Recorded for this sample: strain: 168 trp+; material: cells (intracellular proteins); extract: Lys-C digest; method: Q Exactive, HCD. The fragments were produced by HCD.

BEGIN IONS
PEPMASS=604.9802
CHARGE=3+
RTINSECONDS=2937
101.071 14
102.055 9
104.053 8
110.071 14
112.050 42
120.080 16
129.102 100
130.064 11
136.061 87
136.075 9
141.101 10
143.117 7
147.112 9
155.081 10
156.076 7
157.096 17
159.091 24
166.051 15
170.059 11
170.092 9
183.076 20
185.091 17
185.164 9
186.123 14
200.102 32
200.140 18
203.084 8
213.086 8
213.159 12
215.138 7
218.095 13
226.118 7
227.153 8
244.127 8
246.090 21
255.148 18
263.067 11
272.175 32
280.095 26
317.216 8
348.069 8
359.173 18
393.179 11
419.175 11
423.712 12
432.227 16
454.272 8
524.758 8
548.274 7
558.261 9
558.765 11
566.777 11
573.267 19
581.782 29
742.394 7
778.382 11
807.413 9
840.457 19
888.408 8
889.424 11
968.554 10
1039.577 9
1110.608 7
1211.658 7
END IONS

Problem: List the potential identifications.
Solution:
- AQMAAETAAKGSIEHGLK (confidence 0.99)

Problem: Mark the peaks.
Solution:
- 147.112: y1 +K
- 317.216: y3 +GL
- 454.272: y4 +H
- 840.457: y8
- 968.554: y9 +K
- 1039.577: y10 +A
- 1110.608: y11 +A
- 1211.658: y12 +T
- 807.413: y16 2+
- 200.102: b2 +AQ
- 129.102: y1-H2O
- 183.076: b2-NH3
- 101.071: immonium Q
- 102.055: immonium E
- 104.053: immonium M
- 110.071: immonium H

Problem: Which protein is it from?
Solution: Small ribosomal subunit protein uS11 (rpsK, P04969), residues 65 to 82.

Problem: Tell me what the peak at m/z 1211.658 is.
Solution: The ion y12 gives the peak at m/z 1211.658; it corresponds to the last 12 residues (TAAKGSIEHGLK), charge 1+.

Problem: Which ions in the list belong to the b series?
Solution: b2.